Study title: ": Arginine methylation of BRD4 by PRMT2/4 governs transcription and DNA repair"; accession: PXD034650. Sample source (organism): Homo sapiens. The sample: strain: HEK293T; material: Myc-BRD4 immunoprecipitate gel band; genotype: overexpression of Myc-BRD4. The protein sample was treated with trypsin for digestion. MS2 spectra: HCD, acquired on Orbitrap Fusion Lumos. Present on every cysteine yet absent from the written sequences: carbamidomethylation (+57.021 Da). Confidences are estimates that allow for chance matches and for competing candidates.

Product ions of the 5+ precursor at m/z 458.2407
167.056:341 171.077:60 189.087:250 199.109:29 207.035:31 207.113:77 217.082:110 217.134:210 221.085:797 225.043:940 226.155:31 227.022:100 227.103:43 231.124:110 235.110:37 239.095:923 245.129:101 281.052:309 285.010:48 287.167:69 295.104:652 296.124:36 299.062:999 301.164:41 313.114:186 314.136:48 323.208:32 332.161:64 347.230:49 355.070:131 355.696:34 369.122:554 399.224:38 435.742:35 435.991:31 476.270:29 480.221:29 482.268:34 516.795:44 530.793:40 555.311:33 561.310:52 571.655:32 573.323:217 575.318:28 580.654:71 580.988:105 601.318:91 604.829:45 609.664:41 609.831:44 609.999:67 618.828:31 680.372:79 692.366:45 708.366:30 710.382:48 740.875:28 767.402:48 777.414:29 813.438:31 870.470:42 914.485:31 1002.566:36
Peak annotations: 189.087 a2 | 573.323 y5 | 217.082 b2 | 580.988 y15^3 isotope | 580.654 y15^3 | 287.167 y5^2 | 609.999 y16^3 isotope | 347.230 y3 | 710.382 y6 | 314.136 b3 | 692.366 y6-H2O | 516.795 y9^2 | 870.470 y15^2 | 609.664 y16^3 | 296.124 b3-H2O | 355.696 y6^2 | 555.311 y5-H2O | 813.438 y14-NH3^2 | 476.270 y4
Peptide matches:
* SEPFSPS(fo)LRPEPPKHPESIK (unlikely, 20%)
* SEPFSPSLRPEPPK(fo)HPESIK (unlikely, 15%)
* none of these (likely, 65%)